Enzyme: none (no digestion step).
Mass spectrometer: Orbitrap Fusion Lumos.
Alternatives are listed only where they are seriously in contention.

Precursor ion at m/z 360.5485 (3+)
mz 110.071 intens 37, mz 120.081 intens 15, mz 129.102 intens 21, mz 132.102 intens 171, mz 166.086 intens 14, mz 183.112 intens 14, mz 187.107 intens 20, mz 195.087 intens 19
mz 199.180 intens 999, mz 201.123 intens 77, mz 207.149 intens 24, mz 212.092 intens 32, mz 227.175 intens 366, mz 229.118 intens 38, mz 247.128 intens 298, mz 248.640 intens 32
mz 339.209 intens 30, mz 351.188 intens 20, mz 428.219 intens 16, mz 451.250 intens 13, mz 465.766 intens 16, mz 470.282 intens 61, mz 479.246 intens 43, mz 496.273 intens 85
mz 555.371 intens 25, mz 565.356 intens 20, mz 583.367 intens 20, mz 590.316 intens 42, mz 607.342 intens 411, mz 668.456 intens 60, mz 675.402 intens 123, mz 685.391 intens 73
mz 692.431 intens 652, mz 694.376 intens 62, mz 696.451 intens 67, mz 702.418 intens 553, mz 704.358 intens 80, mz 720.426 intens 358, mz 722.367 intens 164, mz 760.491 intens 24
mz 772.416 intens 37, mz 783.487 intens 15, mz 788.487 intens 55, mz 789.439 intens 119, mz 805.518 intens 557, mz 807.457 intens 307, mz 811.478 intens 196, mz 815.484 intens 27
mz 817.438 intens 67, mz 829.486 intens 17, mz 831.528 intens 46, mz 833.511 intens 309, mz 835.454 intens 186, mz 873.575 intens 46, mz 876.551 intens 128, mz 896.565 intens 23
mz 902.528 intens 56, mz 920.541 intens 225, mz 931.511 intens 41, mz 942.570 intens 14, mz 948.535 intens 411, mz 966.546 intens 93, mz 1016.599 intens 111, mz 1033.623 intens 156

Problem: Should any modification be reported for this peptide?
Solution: No reportable modification.

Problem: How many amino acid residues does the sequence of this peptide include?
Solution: The peptide is 9 residues long.

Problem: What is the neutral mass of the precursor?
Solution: 1078.624 Da, i.e. (m/z − 1.00728) × 3.

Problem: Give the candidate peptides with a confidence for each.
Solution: HGRQKILDL
How sure: 99%
Alternative assignments: nothing close

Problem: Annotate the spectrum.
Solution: 132.102: y1; 247.128: y2; 942.570: y8; 195.087: b2; 351.188: b3; 479.246: b4; 607.342: b5; 720.426: b6; 833.511: b7; 948.535: b8; 229.118: y2-H2O; 590.316: b5-NH3; 702.418: b6-H2O; 931.511: b8-NH3; 465.766: b8-H2O++; 451.250: a4; 692.431: a6; 805.518: a7; 920.541: a8; 470.282: int. GRQK; 110.071: imm(H)

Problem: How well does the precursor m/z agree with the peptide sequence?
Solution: The calculated m/z is 360.5489, so the error is -1.0 ppm.

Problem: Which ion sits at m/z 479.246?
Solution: The signal at m/z 479.246 is annotated b4: the first 4 residues (HGRQ), charge 1+.

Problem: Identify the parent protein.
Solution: Kinesin-like protein KIF22 (KIF22, Q14807), residues 587 to 595.

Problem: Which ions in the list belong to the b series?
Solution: b2, b3, b4, b5, b6, b7 and b8.